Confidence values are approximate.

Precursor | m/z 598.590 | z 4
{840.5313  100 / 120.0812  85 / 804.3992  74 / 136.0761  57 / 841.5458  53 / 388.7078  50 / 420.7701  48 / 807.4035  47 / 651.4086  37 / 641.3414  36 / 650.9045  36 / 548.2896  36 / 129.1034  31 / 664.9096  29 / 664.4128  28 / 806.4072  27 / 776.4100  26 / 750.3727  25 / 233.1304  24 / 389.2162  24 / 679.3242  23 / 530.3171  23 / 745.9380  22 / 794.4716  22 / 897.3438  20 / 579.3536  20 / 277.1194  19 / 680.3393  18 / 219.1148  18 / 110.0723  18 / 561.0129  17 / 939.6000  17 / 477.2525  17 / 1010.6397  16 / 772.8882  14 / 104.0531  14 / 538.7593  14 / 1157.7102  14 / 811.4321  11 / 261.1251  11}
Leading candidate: AALRDNYPYGLFAVPLKEVVR 0.90
Share of listed intensity explained: 53%; Residues the ladder does not order: A1-N6, G10-L11, P15-R21
Fragment matches:
840.5313: y7
120.0812: immonium F
804.3992: b7
136.0761: immonium Y
420.7701: y7(2+)
641.3414: b6
664.9096: y12(2+) M+1
664.4128: y12(2+)
776.4100: b14(2+)
233.1304: internal YP-28
745.9380: y13(2+)
794.4716: y14(2+)
579.3536: y10(2+)
219.1148: internal FA
939.6000: y8
1010.6397: y9
1157.7102: y10
261.1251: internal YP

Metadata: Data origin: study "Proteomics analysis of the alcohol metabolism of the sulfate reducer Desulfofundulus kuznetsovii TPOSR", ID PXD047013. The sample analysed here came from Desulfofundulus sp. TPOSR. Conditions of this sample: strain: TPOSR (DSM 110707); genome: GCF_011393055.1; material: cells; treatment: lactate (20 mM) as electron donor; time: mid-exponential phase. Digestion of the proteins employed trypsin. The mass spectrometer used was Orbitrap Exploris 480, with HCD as the fragmentation method.